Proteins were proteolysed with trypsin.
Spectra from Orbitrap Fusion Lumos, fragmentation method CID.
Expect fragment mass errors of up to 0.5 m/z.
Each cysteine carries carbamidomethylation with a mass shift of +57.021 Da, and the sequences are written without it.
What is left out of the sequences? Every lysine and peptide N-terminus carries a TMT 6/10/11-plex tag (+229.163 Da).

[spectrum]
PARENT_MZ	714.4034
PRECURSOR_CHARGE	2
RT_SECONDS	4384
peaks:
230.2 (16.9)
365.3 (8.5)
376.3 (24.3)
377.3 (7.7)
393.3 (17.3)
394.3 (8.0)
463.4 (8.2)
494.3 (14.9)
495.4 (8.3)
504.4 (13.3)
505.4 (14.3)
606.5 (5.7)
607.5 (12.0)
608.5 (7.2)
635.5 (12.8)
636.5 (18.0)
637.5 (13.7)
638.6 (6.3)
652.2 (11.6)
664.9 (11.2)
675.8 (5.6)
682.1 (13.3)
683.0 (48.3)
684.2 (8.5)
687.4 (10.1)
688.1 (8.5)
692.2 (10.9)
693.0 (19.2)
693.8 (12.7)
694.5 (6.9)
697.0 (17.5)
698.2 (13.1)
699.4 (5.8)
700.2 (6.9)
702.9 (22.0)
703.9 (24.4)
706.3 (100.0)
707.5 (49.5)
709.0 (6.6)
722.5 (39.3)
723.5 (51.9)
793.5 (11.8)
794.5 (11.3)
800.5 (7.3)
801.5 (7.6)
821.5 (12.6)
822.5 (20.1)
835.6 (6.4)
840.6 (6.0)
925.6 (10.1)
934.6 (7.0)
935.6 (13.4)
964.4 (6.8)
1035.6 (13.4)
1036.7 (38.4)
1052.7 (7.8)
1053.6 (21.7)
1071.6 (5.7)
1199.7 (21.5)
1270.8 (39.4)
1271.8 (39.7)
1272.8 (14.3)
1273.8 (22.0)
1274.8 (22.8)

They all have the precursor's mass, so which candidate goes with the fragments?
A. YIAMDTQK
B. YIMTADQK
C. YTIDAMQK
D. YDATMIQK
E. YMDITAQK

It is C, YTIDAMQK. How many b and y ions match? 5 for A, 6 for B, 13 for C, 5 for D and 5 for E.

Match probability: 0.99
Interpreted peaks: 365.3 = a1; 376.3 = y1; 377.3 = y1 isotope; 393.3 = b1; 494.3 = b2; 504.4 = y2; 607.5 = b3; 635.5 = y3; 694.5 = a4; 722.5 = b4; 793.5 = b5; 821.5 = y5; 934.6 = y6; 1035.6 = y7; 1052.7 = b7